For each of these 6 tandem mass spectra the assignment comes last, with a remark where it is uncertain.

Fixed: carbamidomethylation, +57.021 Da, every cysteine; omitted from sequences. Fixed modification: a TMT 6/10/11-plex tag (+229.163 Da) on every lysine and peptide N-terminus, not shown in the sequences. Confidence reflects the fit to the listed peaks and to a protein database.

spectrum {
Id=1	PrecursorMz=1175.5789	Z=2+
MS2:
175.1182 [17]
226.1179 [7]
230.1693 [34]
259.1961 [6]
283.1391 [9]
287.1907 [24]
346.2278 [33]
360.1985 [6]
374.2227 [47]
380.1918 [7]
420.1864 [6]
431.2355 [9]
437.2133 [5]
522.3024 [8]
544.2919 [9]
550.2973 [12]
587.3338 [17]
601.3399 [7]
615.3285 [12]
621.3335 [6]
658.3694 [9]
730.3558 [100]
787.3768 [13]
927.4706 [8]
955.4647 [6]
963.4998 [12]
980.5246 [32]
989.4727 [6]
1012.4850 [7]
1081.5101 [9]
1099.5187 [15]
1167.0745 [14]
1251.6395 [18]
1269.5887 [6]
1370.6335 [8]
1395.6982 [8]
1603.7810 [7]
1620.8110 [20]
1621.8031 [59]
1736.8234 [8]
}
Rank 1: GSP[+15.9949]GADGPAGSP[+15.9949]GTPGPQGIAGQR
Match probability: 75%
Also possible: anything else (25%)
Peaks accounted for: y1 175.1182; internal PQ 226.1179; cleaved tag 230.1693; a1 259.1961; internal GPQ 283.1391; b1 287.1907; a2 346.2278; y3 360.1985; b2 374.2227; internal PGPQ 380.1918; y4 431.2355; internal PGPQG 437.2133; b4 544.2919; internal PGPQGI 550.2973; a5 587.3338; y6 601.3399; b5 615.3285; b6 730.3558; b7 787.3768; a9 927.4706; b9 955.4647; y10-17 963.4998; y10 980.5246; b10 1012.4850; b11-18 1081.5101; b11 1099.5187; p-17(2+) 1167.0745; y13 1251.6395; b13 1269.5887; b14 1370.6335; y15 1395.6982; y18 1620.8110

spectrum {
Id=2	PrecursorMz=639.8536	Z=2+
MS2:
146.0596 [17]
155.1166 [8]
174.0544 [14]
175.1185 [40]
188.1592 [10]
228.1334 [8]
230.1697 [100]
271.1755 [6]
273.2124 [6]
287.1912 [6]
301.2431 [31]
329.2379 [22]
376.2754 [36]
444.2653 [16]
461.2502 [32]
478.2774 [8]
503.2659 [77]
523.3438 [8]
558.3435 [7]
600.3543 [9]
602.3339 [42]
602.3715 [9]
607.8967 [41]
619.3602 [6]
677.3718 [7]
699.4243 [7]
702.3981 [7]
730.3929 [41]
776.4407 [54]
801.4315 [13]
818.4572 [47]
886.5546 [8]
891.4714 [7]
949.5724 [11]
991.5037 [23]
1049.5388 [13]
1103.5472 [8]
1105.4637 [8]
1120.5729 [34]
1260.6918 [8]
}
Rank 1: GTDVQAW[+3.9949]IR
Match probability: 90%
Also possible: -
Elemental formula: C53[13C]4H92N15[15N]O17
Intensity explained: 55%
Peaks accounted for: y1 175.1185; internal VQ 228.1334; cleaved tag 230.1697; y2-17 271.1755; b1 287.1912; y3-17 461.2502; y3 478.2774; b3 503.2659; b4 602.3339; y5 677.3718; a5 702.3981; b5 730.3929; y6 776.4407; b6 801.4315; y7 891.4714; b7 991.5037

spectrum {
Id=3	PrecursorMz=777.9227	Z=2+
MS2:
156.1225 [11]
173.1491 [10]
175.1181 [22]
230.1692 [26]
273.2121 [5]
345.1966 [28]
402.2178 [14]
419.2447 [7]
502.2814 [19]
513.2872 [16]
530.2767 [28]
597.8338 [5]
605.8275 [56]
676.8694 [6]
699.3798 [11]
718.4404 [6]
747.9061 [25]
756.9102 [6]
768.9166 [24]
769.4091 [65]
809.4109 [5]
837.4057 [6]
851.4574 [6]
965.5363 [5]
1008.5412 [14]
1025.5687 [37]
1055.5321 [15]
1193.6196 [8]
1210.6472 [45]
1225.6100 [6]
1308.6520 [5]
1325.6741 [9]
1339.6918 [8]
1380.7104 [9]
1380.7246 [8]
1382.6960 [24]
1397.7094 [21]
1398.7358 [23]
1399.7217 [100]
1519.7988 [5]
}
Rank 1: DGQP[+15.9949]GHKGER
Match probability: 70%
Also possible: anything else (30%)
Peaks accounted for: y1 175.1181; cleaved tag 230.1692; b1 345.1966; b2 402.2178; y5-18(2+) 419.2447; a3 502.2814; y7(2+) 513.2872; b3 530.2767; b7(2+) 597.8338; y9(2+) 605.8275; y4 718.4404; p-18(2+) 768.9166; p-17(2+) 769.4091; a6 809.4109; b6 837.4057; internal P[+15.9949]GHKGE 851.4574; y7-17 1008.5412; y7 1025.5687; y9-17 1193.6196; y9 1210.6472; b9 1380.7246

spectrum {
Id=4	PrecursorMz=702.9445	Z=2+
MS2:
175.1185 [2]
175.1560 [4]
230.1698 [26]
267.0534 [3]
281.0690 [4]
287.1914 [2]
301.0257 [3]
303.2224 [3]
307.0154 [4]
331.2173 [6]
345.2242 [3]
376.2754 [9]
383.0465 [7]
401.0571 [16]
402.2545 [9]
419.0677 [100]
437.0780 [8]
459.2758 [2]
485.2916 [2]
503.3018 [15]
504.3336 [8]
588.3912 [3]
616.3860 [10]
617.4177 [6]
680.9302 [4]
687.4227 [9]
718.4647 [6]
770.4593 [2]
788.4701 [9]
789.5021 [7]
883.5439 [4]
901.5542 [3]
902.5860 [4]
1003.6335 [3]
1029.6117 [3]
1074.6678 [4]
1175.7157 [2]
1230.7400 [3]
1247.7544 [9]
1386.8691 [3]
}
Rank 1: TATIATLQK
Match probability: 99%
Also possible: -
Elemental formula: C57[13C]8H115N13[15N]2O18
Intensity explained: 46%
Cleavage: one end was not made by the enzyme
Peaks accounted for: cleaved tag 230.1698; a1 303.2224; b1 331.2173; y1 376.2754; b2 402.2545; b3-18 485.2916; b3 503.3018; y2 504.3336; a4 588.3912; b4 616.3860; y3 617.4177; b5 687.4227; y4 718.4647; b6-18 770.4593; b6 788.4701; y5 789.5021; b7-18 883.5439; b7 901.5542; y6 902.5860; y7 1003.6335; b8 1029.6117; y8 1074.6678

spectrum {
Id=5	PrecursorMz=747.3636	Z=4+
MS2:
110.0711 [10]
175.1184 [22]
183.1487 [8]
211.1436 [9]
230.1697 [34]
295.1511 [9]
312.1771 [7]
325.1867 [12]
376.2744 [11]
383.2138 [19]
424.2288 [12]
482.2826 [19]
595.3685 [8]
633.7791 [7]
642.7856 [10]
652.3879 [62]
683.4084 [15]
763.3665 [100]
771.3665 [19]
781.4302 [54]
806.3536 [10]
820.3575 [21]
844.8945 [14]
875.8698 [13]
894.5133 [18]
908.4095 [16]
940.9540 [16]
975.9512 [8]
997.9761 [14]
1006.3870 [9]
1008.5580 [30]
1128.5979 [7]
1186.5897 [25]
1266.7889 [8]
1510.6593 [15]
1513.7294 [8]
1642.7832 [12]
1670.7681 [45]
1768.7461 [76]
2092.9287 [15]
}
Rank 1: ETTSDPS[+79.9663]RTPEEEPLNLEGLVAHR
Match probability: 75%
Also possible: ETTSDPSRT[+79.9663]PEEEPLNLEGLVAHR (20%)
Peaks accounted for (top candidate): immonium H 110.0711; y1 175.1184; internal PL-28 183.1487; internal PL 211.1436; cleaved tag 230.1697; y2-17 295.1511; y2 312.1771; internal PLN 325.1867; y3 383.2138; y4 482.2826; y5 595.3685; b9-18(2+) 633.7791; b9(2+) 642.7856; y6 652.3879; b5 763.3665; b12-98(2+) 771.3665; y7 781.4302; b12(2+) 820.3575; b13-18(2+) 875.8698; y8 894.5133; b15-98(2+) 940.9540; b16-98(2+) 997.9761; y9 1008.5580; b9-98 1186.5897; b11 1510.6593; b13-98 1670.7681; b13 1768.7461; b16 2092.9287

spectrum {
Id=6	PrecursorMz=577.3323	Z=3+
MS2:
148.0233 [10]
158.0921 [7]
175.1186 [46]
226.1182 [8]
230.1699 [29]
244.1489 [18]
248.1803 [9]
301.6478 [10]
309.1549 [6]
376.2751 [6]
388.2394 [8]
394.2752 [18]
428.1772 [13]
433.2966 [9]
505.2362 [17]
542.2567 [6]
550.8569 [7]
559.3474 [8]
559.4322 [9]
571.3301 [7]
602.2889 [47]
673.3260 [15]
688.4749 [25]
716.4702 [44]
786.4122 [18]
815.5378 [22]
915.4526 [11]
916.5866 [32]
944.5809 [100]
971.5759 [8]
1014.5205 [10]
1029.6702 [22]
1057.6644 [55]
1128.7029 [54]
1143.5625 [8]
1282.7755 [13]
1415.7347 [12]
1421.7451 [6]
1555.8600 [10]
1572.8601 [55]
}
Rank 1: KEVIEASDK, carrying an aluminium ion in place of three protons (+23.958 Da) at an undetermined site
Match probability: 70%
Also possible: KEVEIASDK + an aluminium ion in place of three protons (+23.958 Da) (site open) (20%)
Peaks accounted for (top candidate): cleaved tag 230.1699; y3(2+) 301.6478; y1 376.2751; a1 559.4322; p-18(3+) 571.3301; y3 602.2889; y4 673.3260; a2 688.4749; b2 716.4702; b3 815.5378; y6 915.4526; y7 1014.5205; a5 1029.6702; b5 1057.6644; b6 1128.7029; y8 1143.5625

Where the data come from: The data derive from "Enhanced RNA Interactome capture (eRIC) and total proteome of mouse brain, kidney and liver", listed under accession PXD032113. Sample species: Mus musculus. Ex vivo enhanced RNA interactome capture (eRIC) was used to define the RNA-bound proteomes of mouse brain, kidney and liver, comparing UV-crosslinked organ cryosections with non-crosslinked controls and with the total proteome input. Cleavage enzyme: trypsin. The peptides were measured on Orbitrap Fusion Lumos.